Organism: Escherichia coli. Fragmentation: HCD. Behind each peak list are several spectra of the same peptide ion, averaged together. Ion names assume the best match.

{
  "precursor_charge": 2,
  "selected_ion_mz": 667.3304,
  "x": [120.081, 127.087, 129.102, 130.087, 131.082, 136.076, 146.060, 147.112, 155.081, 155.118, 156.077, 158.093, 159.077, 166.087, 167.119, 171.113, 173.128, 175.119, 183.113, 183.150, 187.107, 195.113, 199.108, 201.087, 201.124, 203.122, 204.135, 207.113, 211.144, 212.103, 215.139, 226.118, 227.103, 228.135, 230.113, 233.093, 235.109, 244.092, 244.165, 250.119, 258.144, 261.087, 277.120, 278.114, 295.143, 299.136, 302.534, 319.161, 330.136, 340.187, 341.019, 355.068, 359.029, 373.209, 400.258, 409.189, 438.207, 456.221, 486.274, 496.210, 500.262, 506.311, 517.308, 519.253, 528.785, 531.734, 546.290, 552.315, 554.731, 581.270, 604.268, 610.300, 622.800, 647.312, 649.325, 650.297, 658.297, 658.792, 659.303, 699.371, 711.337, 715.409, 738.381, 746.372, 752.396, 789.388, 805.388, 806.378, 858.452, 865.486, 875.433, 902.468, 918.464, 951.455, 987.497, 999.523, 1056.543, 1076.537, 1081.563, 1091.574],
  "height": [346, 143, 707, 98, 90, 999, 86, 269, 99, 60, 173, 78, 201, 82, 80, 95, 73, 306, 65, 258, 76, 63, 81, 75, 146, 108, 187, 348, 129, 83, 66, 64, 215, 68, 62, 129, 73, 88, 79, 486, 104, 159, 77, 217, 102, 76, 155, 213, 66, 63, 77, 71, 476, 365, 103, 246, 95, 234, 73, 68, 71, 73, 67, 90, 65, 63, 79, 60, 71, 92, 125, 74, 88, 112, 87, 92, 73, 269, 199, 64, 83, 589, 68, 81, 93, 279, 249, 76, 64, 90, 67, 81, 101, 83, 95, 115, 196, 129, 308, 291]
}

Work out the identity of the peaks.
{"y1-H2O+": 129.102, "y1-NH3+": 130.087, "immonium Y": 136.076, "y1+": 147.112, "y2-NH3+": 187.107, "y2+": 204.135, "a2+": 250.119, "b2-NH3+": 261.087, "b2+": 278.114, "y3+": 319.161, "y4-H2O+": 438.207, "y4+": 456.221, "y9++": 500.262, "y10++": 528.785, "y11++": 610.300, "y7+": 789.388, "y8+": 902.468, "y9+": 999.523, "y10+": 1056.543}

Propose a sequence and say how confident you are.
NYGPLGYIHN[Deamidated]GK (confident)